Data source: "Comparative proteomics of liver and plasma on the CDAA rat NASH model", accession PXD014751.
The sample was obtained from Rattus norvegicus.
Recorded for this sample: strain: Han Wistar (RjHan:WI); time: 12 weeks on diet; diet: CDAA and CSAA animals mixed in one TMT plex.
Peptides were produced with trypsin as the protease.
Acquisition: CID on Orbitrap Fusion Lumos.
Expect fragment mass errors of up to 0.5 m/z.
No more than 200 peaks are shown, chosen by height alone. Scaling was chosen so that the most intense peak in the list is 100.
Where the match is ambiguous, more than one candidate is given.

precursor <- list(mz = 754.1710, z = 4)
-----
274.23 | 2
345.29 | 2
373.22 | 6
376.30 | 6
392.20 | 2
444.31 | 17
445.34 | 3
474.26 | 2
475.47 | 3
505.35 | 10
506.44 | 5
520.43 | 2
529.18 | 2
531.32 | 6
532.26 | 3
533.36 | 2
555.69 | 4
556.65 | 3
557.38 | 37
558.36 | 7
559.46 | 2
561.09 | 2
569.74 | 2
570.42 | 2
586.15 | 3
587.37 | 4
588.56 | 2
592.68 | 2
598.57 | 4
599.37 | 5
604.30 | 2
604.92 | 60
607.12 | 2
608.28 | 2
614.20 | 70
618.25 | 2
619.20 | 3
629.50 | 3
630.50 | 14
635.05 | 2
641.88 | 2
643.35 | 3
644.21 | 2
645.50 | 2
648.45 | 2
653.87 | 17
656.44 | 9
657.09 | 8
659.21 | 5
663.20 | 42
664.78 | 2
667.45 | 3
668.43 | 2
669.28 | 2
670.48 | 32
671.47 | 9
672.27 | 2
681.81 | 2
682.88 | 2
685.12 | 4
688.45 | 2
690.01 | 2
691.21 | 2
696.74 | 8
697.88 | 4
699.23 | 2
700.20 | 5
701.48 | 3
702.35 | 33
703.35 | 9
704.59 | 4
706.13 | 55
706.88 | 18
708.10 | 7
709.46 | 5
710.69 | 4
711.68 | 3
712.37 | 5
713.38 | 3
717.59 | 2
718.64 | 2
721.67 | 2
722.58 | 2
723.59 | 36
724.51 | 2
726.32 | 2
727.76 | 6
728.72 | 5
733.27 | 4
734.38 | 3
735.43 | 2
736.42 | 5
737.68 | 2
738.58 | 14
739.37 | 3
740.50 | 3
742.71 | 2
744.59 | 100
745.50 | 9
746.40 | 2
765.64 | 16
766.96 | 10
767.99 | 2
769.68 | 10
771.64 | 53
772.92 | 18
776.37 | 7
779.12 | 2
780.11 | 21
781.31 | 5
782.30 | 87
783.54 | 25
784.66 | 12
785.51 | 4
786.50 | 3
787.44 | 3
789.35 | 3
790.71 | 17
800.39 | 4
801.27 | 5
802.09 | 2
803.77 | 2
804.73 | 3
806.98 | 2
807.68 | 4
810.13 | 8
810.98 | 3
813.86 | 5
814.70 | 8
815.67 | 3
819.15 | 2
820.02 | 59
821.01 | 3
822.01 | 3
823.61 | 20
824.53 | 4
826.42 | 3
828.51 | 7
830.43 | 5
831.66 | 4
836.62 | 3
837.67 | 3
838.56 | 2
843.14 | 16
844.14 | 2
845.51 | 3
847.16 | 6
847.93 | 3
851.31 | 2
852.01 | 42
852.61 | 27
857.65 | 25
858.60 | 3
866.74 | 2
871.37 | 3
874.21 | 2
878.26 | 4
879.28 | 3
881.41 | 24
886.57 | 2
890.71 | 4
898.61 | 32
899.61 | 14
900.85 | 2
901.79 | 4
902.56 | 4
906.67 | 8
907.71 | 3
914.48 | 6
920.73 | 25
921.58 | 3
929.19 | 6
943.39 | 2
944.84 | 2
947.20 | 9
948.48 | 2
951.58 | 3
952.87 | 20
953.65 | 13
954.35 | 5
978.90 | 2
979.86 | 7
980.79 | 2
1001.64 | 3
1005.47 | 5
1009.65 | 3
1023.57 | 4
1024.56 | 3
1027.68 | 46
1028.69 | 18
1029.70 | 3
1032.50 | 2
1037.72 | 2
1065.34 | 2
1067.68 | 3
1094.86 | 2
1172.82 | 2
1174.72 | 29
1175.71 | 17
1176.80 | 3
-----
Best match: [+229.1629]-DIEDSIK[+229.1629]GELSGHFEDLLLAVVR (0.99)
Chemical formula: C129[13C]8H223N31[15N]2O42
Monoisotopic mass: 3012.6537 Da
Precursor mass error: +0.4 ppm
Explained intensity: 59%
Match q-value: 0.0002
Protein match: Annexin A3 (Anxa3, P14669)
Taxon: Rattus norvegicus
Order taken from the database: I2-E3, G8-E9, A20-R23
Fragment ions:
m/z 345.29: b1
m/z 444.31: y4
m/z 445.34: y4 13C
m/z 557.38: y5
m/z 558.36: y5 13C
m/z 587.37: b3
m/z 588.56: b3 13C
m/z 614.20: b13 3+
m/z 630.50: b7 2+
m/z 656.44: y11 2+
m/z 663.20: b14 3+
m/z 670.48: y6
m/z 671.47: y6 13C
m/z 702.35: b4
m/z 703.35: b4 13C
m/z 706.13: b15 3+
m/z 723.59: b9 2+
m/z 744.59: b16 3+
m/z 765.64: y7-H2O or y19-H2O 3+
m/z 771.64: y19 3+
m/z 780.11: b10 2+
m/z 782.30: b17 3+
m/z 783.54: y7
m/z 784.66: y7 13C
m/z 789.35: b5
m/z 810.13: y20 3+
m/z 814.70: b11-H2O 2+
m/z 820.02: b18 3+
m/z 823.61: b11 2+
m/z 843.14: b12-H2O 2+
m/z 852.01: b12 2+
m/z 857.65: b19 3+
m/z 898.61: y8
m/z 899.61: y8 13C
m/z 902.56: b6
m/z 920.73: b13 2+
m/z 1027.68: y9
m/z 1028.69: y9 13C
m/z 1174.72: y10
m/z 1175.71: y10 13C